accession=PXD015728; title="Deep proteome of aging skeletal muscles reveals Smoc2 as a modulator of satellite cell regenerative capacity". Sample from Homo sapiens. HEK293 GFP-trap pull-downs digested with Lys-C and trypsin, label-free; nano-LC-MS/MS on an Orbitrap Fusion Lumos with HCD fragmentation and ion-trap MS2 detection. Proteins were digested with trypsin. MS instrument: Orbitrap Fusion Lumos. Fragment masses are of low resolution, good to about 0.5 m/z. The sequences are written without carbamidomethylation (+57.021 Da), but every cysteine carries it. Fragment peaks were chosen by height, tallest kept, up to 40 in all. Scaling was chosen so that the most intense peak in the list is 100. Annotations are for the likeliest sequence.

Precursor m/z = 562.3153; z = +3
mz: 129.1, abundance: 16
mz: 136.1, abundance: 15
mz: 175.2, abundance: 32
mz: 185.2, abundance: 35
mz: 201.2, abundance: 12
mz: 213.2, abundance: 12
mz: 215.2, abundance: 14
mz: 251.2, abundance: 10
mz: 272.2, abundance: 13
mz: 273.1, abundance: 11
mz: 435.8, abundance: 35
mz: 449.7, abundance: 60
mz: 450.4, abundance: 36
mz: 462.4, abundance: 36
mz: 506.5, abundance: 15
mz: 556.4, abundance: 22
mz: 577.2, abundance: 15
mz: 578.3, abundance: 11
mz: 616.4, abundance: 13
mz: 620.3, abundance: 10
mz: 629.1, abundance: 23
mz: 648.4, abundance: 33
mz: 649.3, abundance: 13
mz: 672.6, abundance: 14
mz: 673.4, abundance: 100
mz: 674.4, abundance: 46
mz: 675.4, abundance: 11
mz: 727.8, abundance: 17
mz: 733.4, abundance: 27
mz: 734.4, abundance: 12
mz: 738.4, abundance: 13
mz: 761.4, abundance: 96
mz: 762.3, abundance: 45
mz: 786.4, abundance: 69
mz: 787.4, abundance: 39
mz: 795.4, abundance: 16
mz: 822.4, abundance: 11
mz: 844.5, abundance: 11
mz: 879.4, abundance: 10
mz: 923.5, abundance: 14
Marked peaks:
m/z 175.2: y1 +R
m/z 201.2: y3^2 +LL
m/z 616.4: y5 +SQ
m/z 673.4: y6 +G
m/z 786.4: y7 +L
m/z 923.5: y8 +H
m/z 462.4: y8^2
m/z 577.2: b4
m/z 648.4: b5 +A
m/z 761.4: b6 +L
m/z 449.7: b7^2 +H
m/z 506.5: b8^2 +L
m/z 129.1: a1
m/z 620.3: a5
m/z 733.4: a6
m/z 136.1: Y immonium
m/z 649.3: b5+i
m/z 674.4: y6+i
m/z 762.3: b6+i
m/z 787.4: y7+i
Call: RYQEALHLGSQLLR isolated at M+1
How sure: 90%
Competing matches: LPVQGDKCLFVRPR - 5%
Molecular formula: C74H122N24O21 | Calculated mass: 1682.9216 Da | Matched intensity: 68% | Observed mass: 1683.924 Da (M+1 peak) | Residues the ladder does not order: R1-E4, S10-Q11